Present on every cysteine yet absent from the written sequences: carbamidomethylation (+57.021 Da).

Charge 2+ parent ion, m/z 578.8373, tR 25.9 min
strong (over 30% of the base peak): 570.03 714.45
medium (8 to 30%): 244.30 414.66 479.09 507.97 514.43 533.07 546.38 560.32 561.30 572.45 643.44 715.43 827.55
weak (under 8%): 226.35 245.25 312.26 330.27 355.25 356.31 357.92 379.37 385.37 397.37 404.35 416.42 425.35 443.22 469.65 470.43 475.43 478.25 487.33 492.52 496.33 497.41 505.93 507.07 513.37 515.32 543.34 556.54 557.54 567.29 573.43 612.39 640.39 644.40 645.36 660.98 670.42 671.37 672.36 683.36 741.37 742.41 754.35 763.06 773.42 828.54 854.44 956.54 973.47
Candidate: EAEIAAGVLKR
ID confidence: high, 99%
PTMs: none | Molecular formula: C50H89N15O16 | Calculated mass: 1155.6612 Da | Error: -1.0 ppm | Share of listed intensity explained: 59% | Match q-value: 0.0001 | Organism: Chlamydomonas reinhardtii | Precursor neutral mass: 1155.660 Da | Order not fixed by the main ion series: E1-A2, G7-V8, K10-R11
Annotated peaks: 330.27 -> b3; 414.66 -> y8²⁺; 416.42 -> y3; 443.22 -> b4; 479.09 -> y9²⁺; 496.33 -> b5-H2O; 514.43 -> y10²⁺ or b5; 567.29 -> b6-H2O; 570.03 -> p-H2O²⁺; 572.45 -> y5; 573.43 -> y5 isotope; 643.44 -> y6; 644.40 -> y6 isotope; 714.45 -> y7; 715.43 -> y7 isotope; 741.37 -> b8; 742.41 -> b8 isotope; 827.55 -> y8; 828.54 -> y8 isotope; 854.44 -> b9; 956.54 -> y9

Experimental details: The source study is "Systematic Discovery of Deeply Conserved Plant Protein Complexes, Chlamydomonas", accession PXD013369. The material is from Chlamydomonas reinhardtii. Proteins were proteolysed with trypsin. Fragment ions were generated by CID. Fragment masses are of low resolution, good to about 0.5 m/z.